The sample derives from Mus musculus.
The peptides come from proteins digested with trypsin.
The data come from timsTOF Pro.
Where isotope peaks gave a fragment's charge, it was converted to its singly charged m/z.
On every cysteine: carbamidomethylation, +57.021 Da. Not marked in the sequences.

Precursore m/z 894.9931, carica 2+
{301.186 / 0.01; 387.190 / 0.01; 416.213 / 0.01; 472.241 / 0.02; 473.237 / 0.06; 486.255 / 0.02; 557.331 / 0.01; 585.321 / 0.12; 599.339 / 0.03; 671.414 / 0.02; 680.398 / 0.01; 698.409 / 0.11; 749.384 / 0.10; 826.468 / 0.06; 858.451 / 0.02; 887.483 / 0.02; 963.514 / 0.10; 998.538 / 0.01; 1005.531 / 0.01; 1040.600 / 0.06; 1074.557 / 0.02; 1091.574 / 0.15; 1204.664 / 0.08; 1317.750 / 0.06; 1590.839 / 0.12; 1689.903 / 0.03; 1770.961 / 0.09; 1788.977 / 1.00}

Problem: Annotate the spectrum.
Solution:
ion	m/z
y3 +GPK	301.186
y4 +D	416.213
y5 +G	473.237
y7 +YL	749.384
y8 +K(+86.04)	963.514
y9 +Q	1091.574
y10 +I	1204.664
y11 +L	1317.750
y14 +GSE	1590.839
y15 +V	1689.903
b5	472.241
b6 +L	585.321
b7 +I	698.409
b8 +Q	826.468
b9 +K(+86.04)	1040.600
y9-NH3	1074.557
b7-H2O	680.398
a6	557.331
precursor	1788.977
int GSEL	387.190

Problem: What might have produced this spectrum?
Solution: VVGSELIQK(+86.04)YLGDGPK
ID confidence: probable
Other contenders: none close

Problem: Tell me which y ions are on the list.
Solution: y3, y4, y5, y7, y8, y9, y10, y11, y14 and y15.

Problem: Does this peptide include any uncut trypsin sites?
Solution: It has none.

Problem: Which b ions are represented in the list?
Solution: b5, b6, b7, b8 and b9.

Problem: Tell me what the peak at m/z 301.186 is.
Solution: Ion: y3. m/z: 301.186. Corresponds to the last 3 residues (GPK), charge 1+.